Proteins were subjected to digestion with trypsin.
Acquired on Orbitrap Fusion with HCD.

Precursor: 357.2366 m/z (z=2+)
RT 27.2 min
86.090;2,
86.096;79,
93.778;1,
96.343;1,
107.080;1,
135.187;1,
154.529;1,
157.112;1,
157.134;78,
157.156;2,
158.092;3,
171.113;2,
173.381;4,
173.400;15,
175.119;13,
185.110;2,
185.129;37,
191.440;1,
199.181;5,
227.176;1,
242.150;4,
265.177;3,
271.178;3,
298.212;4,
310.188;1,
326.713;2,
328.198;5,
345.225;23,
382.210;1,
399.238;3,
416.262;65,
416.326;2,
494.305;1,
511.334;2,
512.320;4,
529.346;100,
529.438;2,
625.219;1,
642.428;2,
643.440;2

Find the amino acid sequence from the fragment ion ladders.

A precursor at m/z 357.2366 with charge 2+ means a neutral mass of 712.459 Da.

The y ladder begins at 19.018 (water plus a proton) and is read from the C-terminus:
y1 175.119: +156.101 = R
y3 345.225: +170.106 = a gap consistent with A + V, or G + L/I
y4 416.262: +71.037 = A
y5 529.346: +113.084 = L/I
y6 642.428: +113.082 = L/I
MH+ exceeds the last y ion by 71.04, corresponding to A

b ladder (N-terminus first), start = proton (1.007):
b2 185.129: +184.122 = a gap consistent with A + L/I
b3 298.212: +113.083 = L/I

That gives ALLA<170.106>R; these steps do not settle the rest. Mass does not tell L from I, so L stands for either.

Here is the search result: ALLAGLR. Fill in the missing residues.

GL weighs 170.106, for the gap of 170.106.
Total: 712.460 Da calculated, 712.459 Da from the precursor.

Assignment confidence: 0.95
Fragment matches:
immonium L/I	86.096
a2+	157.134
y1-NH3+	158.092
int GL	171.113
y1+	175.119
b2+	185.129
int LL-CO	199.181
int LL	227.176
int LAG	242.150
y5++	265.177
y2-NH3+	271.178
b3+	298.212
y3-NH3+	328.198
y3+	345.225
y4-NH3+	399.238
y4+	416.262
y5-NH3+	512.320
y5+	529.346
y6+	642.428